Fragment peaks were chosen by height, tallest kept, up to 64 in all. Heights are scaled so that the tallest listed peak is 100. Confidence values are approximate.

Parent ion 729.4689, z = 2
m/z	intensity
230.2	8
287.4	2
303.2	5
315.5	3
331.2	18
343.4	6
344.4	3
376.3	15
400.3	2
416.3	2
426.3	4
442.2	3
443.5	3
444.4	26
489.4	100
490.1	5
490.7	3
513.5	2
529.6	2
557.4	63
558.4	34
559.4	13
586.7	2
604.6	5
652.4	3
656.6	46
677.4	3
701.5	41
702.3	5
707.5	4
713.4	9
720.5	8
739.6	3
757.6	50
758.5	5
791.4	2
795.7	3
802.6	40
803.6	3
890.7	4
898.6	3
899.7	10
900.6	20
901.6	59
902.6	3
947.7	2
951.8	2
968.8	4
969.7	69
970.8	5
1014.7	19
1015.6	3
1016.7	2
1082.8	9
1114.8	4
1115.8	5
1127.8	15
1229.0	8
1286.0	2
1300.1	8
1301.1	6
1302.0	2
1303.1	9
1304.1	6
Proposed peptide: [TMT6plex]-TLLVTPDLK[TMT6plex] (confidence 99%)
Modifications: a TMT 6/10/11-plex tag on the N-terminus and a TMT 6/10/11-plex tag on K9; Bonds covered: 7 of 8; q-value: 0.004; Protein: Myomesin 2 (Myom2, Q14BI5); Protein's organism: Mus musculus; Peptide ends: one end was not made by the enzyme
Labelled peaks:
a1	303.2
b1	331.2
y1	376.3
a2	416.3
b2-18	426.3
b2	444.4
y2	489.4
a3	529.6
b3	557.4
b4	656.6
y4	701.5
prec-18^2+	720.5
b5-18	739.6
b5	757.6
b5 isotope	758.5
y5	802.6
y5 isotope	803.6
y6	901.6
y6 isotope	902.6
b7	969.7
b7 isotope	970.8
y7	1014.7
y7 isotope	1015.6
b8	1082.8
y8	1127.8

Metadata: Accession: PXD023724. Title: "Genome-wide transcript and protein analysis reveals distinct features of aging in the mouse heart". Species: Mus musculus. The sample: strain: Diversity Outbred; material: heart; mixed in run: 10 mice of ages 6, 12 and 18 months, both sexes. The peptides result from digestion with trypsin. The instrument was Orbitrap Fusion, and the fragmentation method was CID. Expect fragment mass errors of up to 0.5 m/z.